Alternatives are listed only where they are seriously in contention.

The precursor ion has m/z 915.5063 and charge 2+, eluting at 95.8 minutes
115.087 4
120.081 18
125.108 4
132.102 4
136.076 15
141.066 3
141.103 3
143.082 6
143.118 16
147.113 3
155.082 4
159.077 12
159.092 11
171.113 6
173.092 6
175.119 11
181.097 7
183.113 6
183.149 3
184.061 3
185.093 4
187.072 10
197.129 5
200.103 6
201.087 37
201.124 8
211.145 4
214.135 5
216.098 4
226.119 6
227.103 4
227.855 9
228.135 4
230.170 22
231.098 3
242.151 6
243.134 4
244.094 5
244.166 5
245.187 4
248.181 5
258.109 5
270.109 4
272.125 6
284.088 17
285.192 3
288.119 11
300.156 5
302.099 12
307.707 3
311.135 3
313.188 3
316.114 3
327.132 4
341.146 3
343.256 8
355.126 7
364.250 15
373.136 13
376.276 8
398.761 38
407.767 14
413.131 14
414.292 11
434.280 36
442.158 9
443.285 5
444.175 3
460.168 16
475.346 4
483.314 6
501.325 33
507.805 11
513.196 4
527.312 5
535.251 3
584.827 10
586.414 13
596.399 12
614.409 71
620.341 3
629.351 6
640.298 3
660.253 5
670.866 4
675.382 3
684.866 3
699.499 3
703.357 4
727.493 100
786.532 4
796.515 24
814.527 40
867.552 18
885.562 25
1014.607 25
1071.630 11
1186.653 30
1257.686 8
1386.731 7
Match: (tmt)-LASIISAEGDAEAAGLL (99%)
Chemical formula: C77[13C]4H137N18[15N]O28
Protein: Prohibitin 1 (Phb1, P24156)
Organism: Drosophila melanogaster
Measured neutral mass: 1828.998 Da
Order taken from the database: A13-G15
Matched peaks: 115.09: int. AA-CO, 132.10: y1+, 141.07: int. AS-H2O, 143.08: int. AA, 143.12: int. GL-CO, 159.08: int. AS, 171.11: int. GL, 173.09: int. AE-CO, 183.11: int. SI-H2O, 187.07: int. EG, 200.10: int. AAG, 201.09: int. AE, 201.12: int. SI, 230.17: cleaved tag, 242.15: int. AGL, 244.09: int. GDA, 245.19: y2+, 258.11: int. AEG, 270.11: int. SAE-H2O, 272.13: int. AEA, 284.09: int. EGD-H2O, 288.12: int. SAE, 302.10: int. EGD, 313.19: int. AAGL, 316.11: int. DAE, 343.26: b1+, 373.14: int. AEGD, 414.29: b2+, 483.31: b3-H2O+, 501.33: b3+, 586.41: a4+, 596.40: b4-H2O+, 614.41: b4+, 699.50: a5+, 727.49: b5+, 786.53: a6+, 796.52: b6-H2O+, 814.53: b6+, 867.55: b7-H2O+, 885.56: b7+, 1014.61: b8+, 1071.63: b9+, 1186.65: b10+, 1257.69: b11+, 1386.73: b12+

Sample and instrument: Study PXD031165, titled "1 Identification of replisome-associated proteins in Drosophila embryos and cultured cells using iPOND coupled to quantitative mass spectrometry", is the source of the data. Organism: Drosophila melanogaster. Recorded for this sample: extract: iPOND streptavidin pull-down of EdU-labelled nascent chromatin; multiplexed conditions: EdU pulse and thymidine chase replicates. The peptides result from digestion with trypsin. Dissociation method: HCD.